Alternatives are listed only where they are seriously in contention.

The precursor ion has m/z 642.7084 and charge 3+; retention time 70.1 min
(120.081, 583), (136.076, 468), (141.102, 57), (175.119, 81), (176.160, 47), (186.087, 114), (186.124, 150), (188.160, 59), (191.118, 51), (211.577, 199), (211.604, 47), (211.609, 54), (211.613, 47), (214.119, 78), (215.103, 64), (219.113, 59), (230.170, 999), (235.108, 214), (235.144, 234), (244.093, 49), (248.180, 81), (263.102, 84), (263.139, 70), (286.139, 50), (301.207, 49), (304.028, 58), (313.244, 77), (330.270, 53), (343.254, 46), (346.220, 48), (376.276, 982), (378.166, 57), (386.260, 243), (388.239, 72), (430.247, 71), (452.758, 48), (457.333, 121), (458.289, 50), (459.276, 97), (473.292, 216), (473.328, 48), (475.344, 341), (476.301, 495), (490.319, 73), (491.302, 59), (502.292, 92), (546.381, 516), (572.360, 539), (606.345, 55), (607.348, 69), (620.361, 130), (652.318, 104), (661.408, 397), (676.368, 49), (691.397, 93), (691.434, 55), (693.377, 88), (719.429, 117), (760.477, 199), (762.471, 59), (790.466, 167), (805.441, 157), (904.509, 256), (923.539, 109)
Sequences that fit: {"VK[TMT6plex]DFANVYVDAVK[TMT6plex]": "99%"}
PTMs: a TMT 6/10/11-plex tag on K2 and a TMT 6/10/11-plex tag on K13 | Chemical formula: C84[13C]8H146N18[15N]2O24 | Share of listed intensity explained: 74% | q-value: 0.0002 | Neutral mass: 1925.103 Da
Peak assignments: 376.276 y1, 475.344 y2, 546.381 y3, 661.408 y4, 760.477 y5, 923.539 y6, 457.333 b2, 572.360 b3, 719.429 b4, 790.466 b5, 904.509 b6, 452.758 b6++, 502.292 b7++, 691.434 a4, 762.471 a5, 186.087 internal AN, 186.124 internal NV-CO, 191.118 internal FA-CO, 214.119 internal NV, 215.103 internal VD, 219.113 internal FA, 235.108 internal DF-CO, 235.144 internal VY-CO, 263.102 internal DF, 263.139 internal VY, 286.139 internal VDA, 378.166 internal YVD, 473.292 internal K[TMT6plex]D, 620.361 internal K[TMT6plex]DF, 691.397 internal K[TMT6plex]DFA, 120.081 imm F, 136.076 imm Y, 230.170 intact tag

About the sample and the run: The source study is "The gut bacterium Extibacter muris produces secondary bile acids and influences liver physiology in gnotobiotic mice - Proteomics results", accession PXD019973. Species: Mus musculus. Sample conditions: material: liver. Digestion: trypsin. MS used: Q Exactive HF.